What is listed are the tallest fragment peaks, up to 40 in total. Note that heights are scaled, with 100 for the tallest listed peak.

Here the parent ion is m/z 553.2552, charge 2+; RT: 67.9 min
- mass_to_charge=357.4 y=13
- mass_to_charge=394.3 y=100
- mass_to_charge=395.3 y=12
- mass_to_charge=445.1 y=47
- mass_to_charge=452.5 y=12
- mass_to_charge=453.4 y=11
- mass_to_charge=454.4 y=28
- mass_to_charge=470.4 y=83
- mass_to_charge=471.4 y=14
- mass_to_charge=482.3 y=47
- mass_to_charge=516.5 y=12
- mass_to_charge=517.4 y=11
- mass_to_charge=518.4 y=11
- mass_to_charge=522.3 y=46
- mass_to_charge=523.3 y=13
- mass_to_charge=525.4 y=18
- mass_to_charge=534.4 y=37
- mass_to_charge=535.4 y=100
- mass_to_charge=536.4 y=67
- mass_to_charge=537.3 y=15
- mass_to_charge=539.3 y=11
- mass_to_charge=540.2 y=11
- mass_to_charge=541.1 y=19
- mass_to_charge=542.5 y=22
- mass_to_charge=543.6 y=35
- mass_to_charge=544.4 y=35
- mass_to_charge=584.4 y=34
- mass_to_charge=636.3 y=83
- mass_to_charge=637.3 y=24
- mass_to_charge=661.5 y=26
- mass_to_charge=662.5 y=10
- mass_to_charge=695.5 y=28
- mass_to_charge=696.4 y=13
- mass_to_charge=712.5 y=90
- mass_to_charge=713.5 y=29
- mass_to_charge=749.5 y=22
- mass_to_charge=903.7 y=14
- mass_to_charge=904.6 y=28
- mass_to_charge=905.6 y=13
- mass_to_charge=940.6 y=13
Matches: {"AGEVINQPMM(+15.99)": "likely", "AGEVINQPM(+15.99)M": "long shot"}
Too few site-determining ions to place the modification firmly.
Protein match: Vinculin (VCL, P18206) | Location: 890-899 | Observed mass: 1104.496 Da
Fragment assignments, assuming the first:
b4	357.4
y3	394.3
y3 13C	395.3
b5	470.4
b5 13C	471.4
y4	522.3
y4 13C	523.3
b6	584.4
y5	636.3
y5 13C	637.3
b7-NH3	695.5
b7-NH3 13C	696.4
b7	712.5
b7 13C	713.5
y6	749.5
b9	940.6

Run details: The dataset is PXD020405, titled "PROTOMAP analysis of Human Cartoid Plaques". Material from Homo sapiens was analysed. The sample: material: carotid atherosclerotic plaque tissue; clinical group: carotid atherosclerosis; method: SDS-PAGE in-gel tryptic digest, label-free LC-MS/MS; fraction: gel band 5. Protein cleavage by trypsin. Precursors were fragmented using CID. MS2 resolution: low (0.5 m/z tolerance).